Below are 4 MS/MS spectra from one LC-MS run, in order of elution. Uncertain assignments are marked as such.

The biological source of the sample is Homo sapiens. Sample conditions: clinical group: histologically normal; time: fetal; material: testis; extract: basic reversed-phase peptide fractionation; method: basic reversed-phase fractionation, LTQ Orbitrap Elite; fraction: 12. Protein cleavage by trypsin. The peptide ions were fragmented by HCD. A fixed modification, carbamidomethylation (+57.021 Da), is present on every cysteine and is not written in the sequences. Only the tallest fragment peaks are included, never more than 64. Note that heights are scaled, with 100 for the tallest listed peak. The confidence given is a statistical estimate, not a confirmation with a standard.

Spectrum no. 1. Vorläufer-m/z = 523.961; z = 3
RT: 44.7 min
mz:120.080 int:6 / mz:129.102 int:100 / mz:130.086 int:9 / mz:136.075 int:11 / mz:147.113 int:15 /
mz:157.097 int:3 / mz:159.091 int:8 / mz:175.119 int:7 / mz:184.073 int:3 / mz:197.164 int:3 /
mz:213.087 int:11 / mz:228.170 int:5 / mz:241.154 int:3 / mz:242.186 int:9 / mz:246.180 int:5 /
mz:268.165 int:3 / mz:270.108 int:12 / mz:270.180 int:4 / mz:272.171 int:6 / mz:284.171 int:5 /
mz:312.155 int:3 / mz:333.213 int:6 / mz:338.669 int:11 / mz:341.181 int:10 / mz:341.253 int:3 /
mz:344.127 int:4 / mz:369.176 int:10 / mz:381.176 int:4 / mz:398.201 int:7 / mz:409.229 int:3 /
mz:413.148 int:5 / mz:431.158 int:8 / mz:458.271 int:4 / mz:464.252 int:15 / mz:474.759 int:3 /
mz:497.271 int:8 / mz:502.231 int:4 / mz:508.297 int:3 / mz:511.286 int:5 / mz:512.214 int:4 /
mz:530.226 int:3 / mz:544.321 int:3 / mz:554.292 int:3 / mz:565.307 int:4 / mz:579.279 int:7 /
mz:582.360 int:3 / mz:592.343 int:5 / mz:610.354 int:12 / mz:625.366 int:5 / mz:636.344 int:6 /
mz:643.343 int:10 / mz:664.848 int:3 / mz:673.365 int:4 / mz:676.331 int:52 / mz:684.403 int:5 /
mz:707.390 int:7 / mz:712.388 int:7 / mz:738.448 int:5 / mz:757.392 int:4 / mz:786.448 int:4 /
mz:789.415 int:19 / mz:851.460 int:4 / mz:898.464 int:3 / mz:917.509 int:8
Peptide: [Carbamyl]-LKGPDVKLPDMSVK (confident, 99%)
Theoretical neutral mass: 1568.8596 Da
Ions assigned:
147.113 y1
246.180 y2
333.213 y3
464.252 y4
579.279 y5
676.331 y6
338.669 y6(2+)
789.415 y7
917.509 y8
643.343 y12(2+)
707.390 y13(2+)
157.097 b1
554.292 b5
712.388 b13(2+)
130.086 y1-NH3
228.170 y2-H2O
268.165 b2-NH3
129.102 a1
213.087 internal PD
242.186 internal KL
270.108 internal GPD
312.155 internal PDV
341.253 internal VKL
344.127 internal PDM
369.176 internal GPDV
398.201 internal KGPD
431.158 internal PDMS
530.226 internal PDMSV
Another precursor seems to contribute: VPRPDALDNESWGFVHPR/4 at m/z 523.77, with y1 175.119, y2 272.171, y3 409.229, y4 508.297, b5 565.307, b6 636.344, y7 898.464

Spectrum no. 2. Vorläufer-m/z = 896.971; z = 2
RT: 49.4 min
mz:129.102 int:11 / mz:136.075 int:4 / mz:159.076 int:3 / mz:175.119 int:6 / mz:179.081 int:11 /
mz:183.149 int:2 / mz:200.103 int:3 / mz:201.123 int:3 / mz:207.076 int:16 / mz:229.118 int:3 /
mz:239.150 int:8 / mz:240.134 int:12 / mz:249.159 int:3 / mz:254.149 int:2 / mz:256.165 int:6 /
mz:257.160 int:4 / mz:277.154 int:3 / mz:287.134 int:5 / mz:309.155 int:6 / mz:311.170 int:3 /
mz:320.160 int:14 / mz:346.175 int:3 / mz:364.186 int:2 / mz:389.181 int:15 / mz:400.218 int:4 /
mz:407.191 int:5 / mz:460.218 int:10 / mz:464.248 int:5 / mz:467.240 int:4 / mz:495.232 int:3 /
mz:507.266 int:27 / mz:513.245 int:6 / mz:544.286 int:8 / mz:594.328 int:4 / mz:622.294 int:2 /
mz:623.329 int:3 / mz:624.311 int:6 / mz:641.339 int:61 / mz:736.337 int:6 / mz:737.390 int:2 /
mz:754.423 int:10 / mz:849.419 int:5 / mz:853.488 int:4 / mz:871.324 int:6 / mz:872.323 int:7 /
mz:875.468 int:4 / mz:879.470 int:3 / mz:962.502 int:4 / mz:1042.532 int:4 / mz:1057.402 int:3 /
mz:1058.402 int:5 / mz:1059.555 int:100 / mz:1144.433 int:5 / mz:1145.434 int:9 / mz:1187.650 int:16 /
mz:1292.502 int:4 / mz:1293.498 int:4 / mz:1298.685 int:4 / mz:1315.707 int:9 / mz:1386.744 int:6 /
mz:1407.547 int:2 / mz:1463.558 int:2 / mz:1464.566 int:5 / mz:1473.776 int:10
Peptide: [Carbamyl]-YLSAQKPLLNDGQFR (confident, 99%)
Theoretical neutral mass: 1791.9268 Da
Ions assigned:
175.119 y1
507.266 y4
622.294 y5
736.337 y6
849.419 y7
962.502 y8
1059.555 y9
1187.650 y10
594.328 y10(2+)
1315.707 y11
1386.744 y12
1473.776 y13
737.390 y13(2+)
207.076 b1
320.160 b2
407.191 b3
1042.532 y9-NH3
1298.685 y11-NH3
389.181 b3-H2O
460.218 b4-H2O
464.248 b8-NH3(2+)
179.081 a1
159.076 internal SA
200.103 internal AQ
201.123 internal LS
257.160 internal QK
287.134 internal SAQ
400.218 internal LSAQ
136.075 imm Y

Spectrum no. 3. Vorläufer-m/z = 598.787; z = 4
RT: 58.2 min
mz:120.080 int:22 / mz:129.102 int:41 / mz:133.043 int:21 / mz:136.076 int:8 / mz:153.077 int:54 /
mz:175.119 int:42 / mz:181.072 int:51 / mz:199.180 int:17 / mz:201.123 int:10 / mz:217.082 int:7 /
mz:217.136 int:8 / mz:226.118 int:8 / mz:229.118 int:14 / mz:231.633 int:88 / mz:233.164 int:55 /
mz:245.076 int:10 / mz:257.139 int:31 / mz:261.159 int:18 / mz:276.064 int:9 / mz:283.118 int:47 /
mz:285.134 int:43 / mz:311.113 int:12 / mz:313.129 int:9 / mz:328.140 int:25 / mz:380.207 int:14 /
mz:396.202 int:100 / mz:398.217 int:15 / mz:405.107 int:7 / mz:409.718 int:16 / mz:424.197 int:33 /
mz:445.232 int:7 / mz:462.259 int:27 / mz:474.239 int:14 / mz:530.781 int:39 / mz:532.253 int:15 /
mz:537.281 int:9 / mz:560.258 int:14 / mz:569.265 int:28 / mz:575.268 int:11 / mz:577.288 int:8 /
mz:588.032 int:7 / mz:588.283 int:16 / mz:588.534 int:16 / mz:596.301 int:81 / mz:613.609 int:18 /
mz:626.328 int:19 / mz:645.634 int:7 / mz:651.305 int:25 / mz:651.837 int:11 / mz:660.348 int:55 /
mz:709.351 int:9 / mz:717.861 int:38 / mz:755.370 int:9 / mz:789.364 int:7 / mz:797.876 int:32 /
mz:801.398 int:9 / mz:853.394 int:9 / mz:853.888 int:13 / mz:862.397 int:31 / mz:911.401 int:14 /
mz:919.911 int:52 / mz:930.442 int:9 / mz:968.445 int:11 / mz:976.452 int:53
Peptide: [Carbamyl]-HFILDECDKMLEQLDMRR (confident, 99%)
Theoretical neutral mass: 2391.1134 Da
Ions assigned:
175.119 y1
462.259 y3
231.633 y3(2+)
577.288 y4
409.718 y6(2+)
474.239 y7(2+)
530.781 y8(2+)
596.301 y9(2+)
660.348 y10(2+)
717.861 y11(2+)
797.876 y12(2+)
532.253 y12(3+)
862.397 y13(2+)
575.268 y13(3+)
919.911 y14(2+)
613.609 y14(3+)
976.452 y15(2+)
651.305 y15(3+)
181.072 b1
328.140 b2
445.232 y3-NH3
560.258 y4-NH3
801.398 y6-NH3
930.442 y7-NH3
651.837 y10-NH3(2+)
709.351 y11-NH3(2+)
789.364 y12-NH3(2+)
853.394 y13-H2O(2+)
853.888 y13-NH3(2+)
911.401 y14-NH3(2+)
153.077 a1
201.123 internal LD-CO
217.082 internal DE-CO
229.118 internal LD
233.164 internal FI-CO
245.076 internal DE
261.159 internal FI
276.064 internal CD
405.107 internal DEC
120.080 imm F
133.043 imm C(cam)

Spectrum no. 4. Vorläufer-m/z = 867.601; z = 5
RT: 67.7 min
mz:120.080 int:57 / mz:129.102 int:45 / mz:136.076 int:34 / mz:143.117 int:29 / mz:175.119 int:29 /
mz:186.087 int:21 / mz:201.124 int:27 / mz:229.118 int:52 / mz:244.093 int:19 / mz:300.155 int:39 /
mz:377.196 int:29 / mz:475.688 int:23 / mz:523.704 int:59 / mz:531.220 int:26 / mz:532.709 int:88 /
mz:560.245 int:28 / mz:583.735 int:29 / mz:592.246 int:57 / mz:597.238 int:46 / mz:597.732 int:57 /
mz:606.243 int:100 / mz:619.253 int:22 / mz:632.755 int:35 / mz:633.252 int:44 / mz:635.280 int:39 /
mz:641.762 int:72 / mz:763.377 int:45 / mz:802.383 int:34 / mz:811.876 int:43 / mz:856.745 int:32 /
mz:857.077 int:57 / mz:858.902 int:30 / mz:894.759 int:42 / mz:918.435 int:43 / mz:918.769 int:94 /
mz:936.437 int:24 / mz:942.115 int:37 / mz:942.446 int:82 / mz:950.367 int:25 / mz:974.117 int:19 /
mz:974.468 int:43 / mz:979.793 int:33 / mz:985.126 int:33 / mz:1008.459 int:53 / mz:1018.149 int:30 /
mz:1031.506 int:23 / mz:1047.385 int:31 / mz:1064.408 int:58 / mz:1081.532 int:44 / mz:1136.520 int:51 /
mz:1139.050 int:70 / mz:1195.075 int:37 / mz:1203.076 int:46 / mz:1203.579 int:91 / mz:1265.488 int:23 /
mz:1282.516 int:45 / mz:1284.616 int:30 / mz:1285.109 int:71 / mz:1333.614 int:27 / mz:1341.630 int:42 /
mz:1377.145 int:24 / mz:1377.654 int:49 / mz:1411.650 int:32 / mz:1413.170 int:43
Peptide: QMREM[Oxidation]EENFAVEAANYQDTIGRLQDEIQNMKEEMAR (possible, 60%) / QM[Oxidation]REMEENFAVEAANYQDTIGRLQDEIQNMKEEMAR (unlikely, 35%)
Ions assigned under the best match:
175.119 y1
377.196 y3
635.280 y5
763.377 y6
1008.459 y8
1136.520 y9
974.468 y16(2+)
1081.532 y18(2+)
1139.050 y19(2+)
1203.076 y20(2+)
802.383 y20(3+)
1284.616 y21(2+)
856.745 y21(3+)
1341.630 y22(2+)
894.759 y22(3+)
1377.145 y23(2+)
918.435 y23(3+)
942.115 y24(3+)
985.126 y25(3+)
1018.149 y26(3+)
950.367 b7
475.688 b7(2+)
1064.408 b8
532.709 b8(2+)
606.243 b9(2+)
1282.516 b10
641.762 b10(2+)
560.245 y9-NH3(2+)
858.902 y14-H2O(2+)
1047.385 b8-NH3
523.704 b8-H2O(2+)
597.238 b9-H2O(2+)
597.732 b9-NH3(2+)
1265.488 b10-NH3
632.755 b10-H2O(2+)
633.252 b10-NH3(2+)
186.087 internal AN
201.124 internal VE-CO
229.118 internal VE
244.093 internal EN
300.155 internal AVE
120.080 imm F
136.076 imm Y
857.077 y21(3+)+i
918.769 y23(3+)+i
942.446 y24(3+)+i
1203.579 y20(2+)+i
1285.109 y21(2+)+i
1377.654 y23(2+)+i